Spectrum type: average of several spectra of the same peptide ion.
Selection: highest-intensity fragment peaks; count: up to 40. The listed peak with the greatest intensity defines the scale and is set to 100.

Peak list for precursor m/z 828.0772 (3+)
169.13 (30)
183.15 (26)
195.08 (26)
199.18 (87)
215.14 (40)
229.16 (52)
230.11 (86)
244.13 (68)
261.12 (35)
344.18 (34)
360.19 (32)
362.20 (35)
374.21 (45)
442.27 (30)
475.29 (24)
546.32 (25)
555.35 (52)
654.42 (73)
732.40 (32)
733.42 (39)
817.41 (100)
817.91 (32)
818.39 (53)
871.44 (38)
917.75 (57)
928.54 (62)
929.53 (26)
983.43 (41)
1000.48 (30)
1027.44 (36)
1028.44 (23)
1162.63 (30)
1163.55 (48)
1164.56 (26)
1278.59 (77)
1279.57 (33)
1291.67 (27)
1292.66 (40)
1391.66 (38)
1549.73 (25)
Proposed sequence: ILIFDEATSALDYESEHIIM(ox)R
Probability: 55%
Also possible: FAGGM(ox)LDTWNLQSLGPMTAISAGK, probability 15%
Explained peaks (best match):
199.18	a2+
442.27	y7-H2O++
1291.67	y10-NH3+

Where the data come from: Sample: Escherichia coli. Fragmentation = HCD. Low-resolution MS/MS; allow 0.5 m/z on fragment masses.